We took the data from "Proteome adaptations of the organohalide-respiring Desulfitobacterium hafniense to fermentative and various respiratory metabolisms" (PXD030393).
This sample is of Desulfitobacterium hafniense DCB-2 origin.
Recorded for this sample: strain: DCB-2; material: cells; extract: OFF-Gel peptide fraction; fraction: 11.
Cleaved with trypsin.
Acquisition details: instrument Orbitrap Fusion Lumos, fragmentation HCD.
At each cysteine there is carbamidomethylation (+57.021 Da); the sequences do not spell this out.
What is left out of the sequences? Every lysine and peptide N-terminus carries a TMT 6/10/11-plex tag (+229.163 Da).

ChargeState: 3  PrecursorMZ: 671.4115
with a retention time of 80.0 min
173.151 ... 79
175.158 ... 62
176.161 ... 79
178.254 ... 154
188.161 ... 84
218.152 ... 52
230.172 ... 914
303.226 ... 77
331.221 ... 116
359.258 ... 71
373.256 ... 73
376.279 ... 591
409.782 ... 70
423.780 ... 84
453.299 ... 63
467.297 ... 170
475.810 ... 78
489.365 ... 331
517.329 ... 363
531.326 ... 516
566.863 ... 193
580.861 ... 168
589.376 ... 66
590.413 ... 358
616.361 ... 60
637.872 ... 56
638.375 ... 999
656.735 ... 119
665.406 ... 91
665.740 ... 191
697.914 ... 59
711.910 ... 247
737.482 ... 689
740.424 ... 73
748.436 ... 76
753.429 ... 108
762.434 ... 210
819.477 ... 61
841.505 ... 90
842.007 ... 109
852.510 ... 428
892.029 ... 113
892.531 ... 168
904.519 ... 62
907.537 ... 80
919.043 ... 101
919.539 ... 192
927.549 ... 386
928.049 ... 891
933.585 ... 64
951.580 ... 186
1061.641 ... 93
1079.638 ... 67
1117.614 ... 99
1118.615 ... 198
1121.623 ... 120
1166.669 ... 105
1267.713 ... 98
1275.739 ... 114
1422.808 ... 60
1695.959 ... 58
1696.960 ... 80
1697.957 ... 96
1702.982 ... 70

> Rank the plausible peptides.
TGKTSQVDFTLK
Probability: 99%

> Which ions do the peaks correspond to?
y(1) (376.279); y(2) (489.365); y(3) (590.413); y(4) (737.482); y(5) (852.510); y(6) (951.580); y(7) (1079.638); y(8) (1166.669); y(9) (1267.713); y(11)++ (841.505); b(1) (331.221); b(3)++ (373.256); b(4)++ (423.780); b(5) (933.585); b(5)++ (467.297); b(6) (1061.641); b(6)++ (531.326); b(7)++ (580.861); b(8) (1275.739); b(8)++ (638.375); b(9) (1422.808); b(9)++ (711.910); b(10)++ (762.434); b(10)-H2O++ (753.429); a(1) (303.226); prec-H2O+++ (665.406); prec-NH3+++ (665.740); intact tag (230.172); y(11)++ isotope (842.007)

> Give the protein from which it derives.
Putative cell wall binding repeat 2-containing protein (Dhaf_4483, B8FWI6), residues 610 to 621.

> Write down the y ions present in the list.
y1, y2, y3, y4, y5, y6, y7, y8, y9 and y11.

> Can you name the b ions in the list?
b1, b3, b4, b5, b6, b7, b8, b9 and b10.

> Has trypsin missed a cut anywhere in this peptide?
It contains 1, located after K3.